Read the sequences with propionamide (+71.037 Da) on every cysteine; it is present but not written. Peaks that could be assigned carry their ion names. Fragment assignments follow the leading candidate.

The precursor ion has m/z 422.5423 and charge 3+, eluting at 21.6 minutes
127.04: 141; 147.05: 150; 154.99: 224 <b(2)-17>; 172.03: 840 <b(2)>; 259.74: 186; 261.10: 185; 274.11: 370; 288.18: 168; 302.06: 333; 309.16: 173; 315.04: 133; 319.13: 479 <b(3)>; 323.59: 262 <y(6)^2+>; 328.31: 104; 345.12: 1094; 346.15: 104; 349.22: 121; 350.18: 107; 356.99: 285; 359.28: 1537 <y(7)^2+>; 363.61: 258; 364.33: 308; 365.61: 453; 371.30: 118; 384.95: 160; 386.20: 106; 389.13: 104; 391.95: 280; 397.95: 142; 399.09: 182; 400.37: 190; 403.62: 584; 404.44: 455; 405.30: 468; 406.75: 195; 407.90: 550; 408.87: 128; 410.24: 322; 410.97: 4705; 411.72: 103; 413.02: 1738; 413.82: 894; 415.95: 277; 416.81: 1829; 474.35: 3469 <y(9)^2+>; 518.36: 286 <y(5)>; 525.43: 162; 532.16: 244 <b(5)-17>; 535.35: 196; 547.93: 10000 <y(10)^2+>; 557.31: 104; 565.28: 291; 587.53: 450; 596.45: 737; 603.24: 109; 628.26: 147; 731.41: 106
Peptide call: GNFDDAQSGVKK
Probability: 99%
PTMs: none; Elemental formula: C53H84N16O20; Theoretical neutral mass: 1264.6048 Da; Intensity explained: 46%; Bond coverage: 5 of 11; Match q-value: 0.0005; Protein: Threonine synthase (thrC, Q185Q9); Location: 192-203; Measured neutral mass: 1264.605 Da

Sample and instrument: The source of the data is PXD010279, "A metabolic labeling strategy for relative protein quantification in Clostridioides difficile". organism=Clostridioides difficile 630. Sample details: strain: 630Δerm; material: cells; extract: cytosolic protein fraction; medium: brain heart infusion (BHI) complex medium; time: late exponential phase; internal standard: 15N-labelled cells grown on 15N-CDCM. The enzyme used for digestion was trypsin. Peptides were fragmented with CID and the spectra were recorded on LTQ Orbitrap Velos. Fragments were measured at unit resolution, so match them within 0.5 m/z.